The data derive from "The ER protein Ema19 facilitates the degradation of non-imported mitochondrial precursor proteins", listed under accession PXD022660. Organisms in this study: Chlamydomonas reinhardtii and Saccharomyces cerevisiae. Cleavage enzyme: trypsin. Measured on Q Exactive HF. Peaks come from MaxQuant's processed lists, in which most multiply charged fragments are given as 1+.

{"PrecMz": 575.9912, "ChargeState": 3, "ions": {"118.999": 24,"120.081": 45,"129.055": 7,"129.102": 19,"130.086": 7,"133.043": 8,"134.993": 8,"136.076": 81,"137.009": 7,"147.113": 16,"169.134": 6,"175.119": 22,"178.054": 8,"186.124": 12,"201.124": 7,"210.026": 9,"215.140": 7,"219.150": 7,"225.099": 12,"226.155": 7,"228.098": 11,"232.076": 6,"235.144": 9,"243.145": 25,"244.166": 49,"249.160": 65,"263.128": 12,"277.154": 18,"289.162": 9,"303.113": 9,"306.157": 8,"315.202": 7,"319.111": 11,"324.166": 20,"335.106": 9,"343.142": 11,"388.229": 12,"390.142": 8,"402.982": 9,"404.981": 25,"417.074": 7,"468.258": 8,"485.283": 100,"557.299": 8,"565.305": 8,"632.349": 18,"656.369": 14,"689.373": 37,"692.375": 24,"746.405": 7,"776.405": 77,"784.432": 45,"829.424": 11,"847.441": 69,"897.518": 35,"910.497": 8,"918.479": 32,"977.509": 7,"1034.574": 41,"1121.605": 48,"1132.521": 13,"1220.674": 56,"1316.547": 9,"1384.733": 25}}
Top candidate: TKLYVSHIQVNQAPK [98%]
Modifications: none; Molecular formula: C78H128N22O22; Calculated monoisotopic mass: 1724.9574 Da; Backbone bonds with an ion: 11 of 14; Peptide ends: one end was not made by the enzyme; Order taken from the database: T1-L3, N11-Q12
Ions assigned: [(147.113, "y1"), (244.166, "y2"), (315.202, "y3"), (557.299, "y5"), (656.369, "y6"), (784.432, "y7"), (897.518, "y8"), (1034.574, "y9"), (1121.605, "y10"), (1220.674, "y11"), (692.375, "y12 2+"), (129.102, "y1-H2O"), (130.086, "y1-NH3"), (226.155, "y2-H2O"), (306.157, "VSH-H2O internal"), (324.166, "VSH internal"), (136.076, "imm. Y")]